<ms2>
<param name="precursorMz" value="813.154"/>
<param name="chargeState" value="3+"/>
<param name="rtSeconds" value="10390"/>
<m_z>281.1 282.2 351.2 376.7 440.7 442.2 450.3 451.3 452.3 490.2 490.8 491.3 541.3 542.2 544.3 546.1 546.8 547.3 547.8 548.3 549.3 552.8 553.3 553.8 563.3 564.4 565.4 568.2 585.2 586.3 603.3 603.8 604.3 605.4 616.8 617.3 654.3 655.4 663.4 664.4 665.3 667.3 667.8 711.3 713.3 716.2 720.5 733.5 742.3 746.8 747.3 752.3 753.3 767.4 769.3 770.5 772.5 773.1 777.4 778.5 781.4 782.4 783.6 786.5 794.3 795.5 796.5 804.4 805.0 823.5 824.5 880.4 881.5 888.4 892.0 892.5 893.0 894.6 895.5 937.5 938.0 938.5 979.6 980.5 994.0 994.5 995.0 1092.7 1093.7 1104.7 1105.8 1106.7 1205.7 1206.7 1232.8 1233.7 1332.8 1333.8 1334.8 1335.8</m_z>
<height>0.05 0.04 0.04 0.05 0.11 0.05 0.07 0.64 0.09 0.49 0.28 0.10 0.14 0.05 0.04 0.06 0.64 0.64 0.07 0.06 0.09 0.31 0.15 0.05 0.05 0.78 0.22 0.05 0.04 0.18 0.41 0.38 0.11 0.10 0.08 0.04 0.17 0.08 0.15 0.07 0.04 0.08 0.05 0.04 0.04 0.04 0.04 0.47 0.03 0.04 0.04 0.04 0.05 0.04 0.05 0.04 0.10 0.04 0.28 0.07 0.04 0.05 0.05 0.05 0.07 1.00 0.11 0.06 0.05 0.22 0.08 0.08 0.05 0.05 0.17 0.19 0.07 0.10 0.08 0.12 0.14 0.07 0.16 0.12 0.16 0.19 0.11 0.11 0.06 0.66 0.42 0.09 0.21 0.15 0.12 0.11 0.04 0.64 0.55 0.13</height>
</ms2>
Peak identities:
| m/z | ion |
|---|---|
| 440.7 | b5(2+) |
| 451.3 | y1 |
| 452.3 | y1 13C |
| 490.2 | b6(2+) |
| 552.8 | y7(2+) |
| 564.4 | y2 |
| 565.4 | y2 13C |
| 603.3 | b8(2+) |
| 616.8 | y8(2+) |
| 663.4 | y3 |
| 664.4 | y3 13C |
| 772.5 | b11(2+) |
| 823.5 | y4 |
| 824.5 | y4 13C |
| 880.4 | b5 |
| 881.5 | b5 13C |
| 894.6 | y5 |
| 937.5 | b14(2+) |
| 979.6 | b6 |
| 980.5 | b6 13C |
| 994.5 | b15(2+) |
| 1092.7 | b7 |
| 1093.7 | b7 13C |
| 1104.7 | y7 |
| 1105.8 | y7 13C |
| 1205.7 | b8 |
| 1206.7 | b8 13C |
| 1232.8 | y8 |
| 1233.7 | y8 13C |
| 1333.8 | b9 |
| 1334.8 | b9 13C |
Leading candidate: [TMTpro]-TQAFQVLLQPLAC[Carbamidomethyl]VLK[TMTpro] (99%)
Modifications: a TMTpro tag on the N-terminus, carbamidomethylation on C13 and a TMTpro tag on K16
Formula: C100[13C]14H191N23[15N]4O28S
Monoisotopic mass: 2436.4424 Da
Share of listed intensity explained: 48%
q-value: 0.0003
Protein: Integrator complex assembly factor BRAT1 (BRAT1, Q6PJG6)
Protein positions: 314-329
Protein's organism: Homo sapiens
Neutral mass: 2436.440 Da

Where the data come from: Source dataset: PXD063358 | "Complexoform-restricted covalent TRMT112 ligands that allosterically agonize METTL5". Source organism: Homo sapiens. Sample conditions: strain: Ramos; material: cells; extract: streptavidin enrichment of probe-labelled proteins (protein-directed ABPP); method: TMT multiplex, MS3, Orbitrap; multiplexed conditions: DMSO or competitors FWG-1A, FWG-1B, FWG-2A, FWG-2B (50 µM, 3 h) followed by alkyne probes FWG-3A, FWG-3B, FWG-4A, FWG-4B (10 µM, 1 h); fraction: 03. Digestion: trypsin. Fragmentation: CID. The fragment scans are low resolution (about ±0.5 m/z).